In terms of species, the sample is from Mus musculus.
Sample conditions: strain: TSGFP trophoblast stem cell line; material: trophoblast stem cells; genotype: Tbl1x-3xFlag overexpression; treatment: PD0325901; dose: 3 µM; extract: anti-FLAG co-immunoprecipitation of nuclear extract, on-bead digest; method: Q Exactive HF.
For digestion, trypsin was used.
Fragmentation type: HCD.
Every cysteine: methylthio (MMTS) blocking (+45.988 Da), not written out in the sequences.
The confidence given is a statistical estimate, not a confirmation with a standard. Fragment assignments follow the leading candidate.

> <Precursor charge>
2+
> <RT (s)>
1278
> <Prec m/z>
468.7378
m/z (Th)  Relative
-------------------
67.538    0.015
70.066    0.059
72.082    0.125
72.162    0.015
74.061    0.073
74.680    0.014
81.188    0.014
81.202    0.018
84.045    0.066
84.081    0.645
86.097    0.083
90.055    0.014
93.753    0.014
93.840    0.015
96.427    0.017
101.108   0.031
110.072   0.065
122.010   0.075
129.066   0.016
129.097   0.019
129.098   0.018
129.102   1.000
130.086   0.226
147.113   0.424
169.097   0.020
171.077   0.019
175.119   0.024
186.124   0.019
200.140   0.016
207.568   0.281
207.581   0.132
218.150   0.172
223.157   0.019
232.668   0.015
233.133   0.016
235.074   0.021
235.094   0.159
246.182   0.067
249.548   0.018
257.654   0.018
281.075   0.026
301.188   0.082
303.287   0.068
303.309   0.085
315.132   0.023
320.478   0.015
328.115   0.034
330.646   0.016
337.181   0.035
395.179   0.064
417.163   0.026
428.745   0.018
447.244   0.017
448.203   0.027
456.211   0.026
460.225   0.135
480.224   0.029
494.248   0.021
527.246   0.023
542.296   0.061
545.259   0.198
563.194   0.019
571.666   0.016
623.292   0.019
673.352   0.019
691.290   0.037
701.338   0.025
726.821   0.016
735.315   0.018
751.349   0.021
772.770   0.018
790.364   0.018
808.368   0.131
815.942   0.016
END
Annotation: 147.11 -> y1 +K, 246.18 -> y2 +V, 395.18 -> y3 +C, 494.25 -> y4 +V, 623.29 -> y5 +E, 751.35 -> y6 +Q, 808.37 -> y7 +G, 186.12 -> b2 +KG, 542.30 -> b5 +QEV, 691.29 -> b6 +C, 790.36 -> b7 +V, 129.10 -> y1-H2O, 130.09 -> y1-NH3, 169.10 -> b2-NH3, 101.11 -> a1, 460.23 -> precursor-NH3++, 315.13 -> int. GQE, 72.08 -> imm(V), 84.05 -> imm(E-H2O), 84.08 -> imm(K-NH3)
Peptide call: KGQEVCVK
Confidence: 99%
Formula: C38H69N11O12S2; Precursor error: +4.5 ppm; Explained intensity: 58%; Protein match: Eukaryotic translation initiation factor 5B (Eif5b, Q05D44); Protein positions: 1149-1156; Species: Mus musculus; Measured neutral mass: 935.461 Da; Stretches of unproven order: none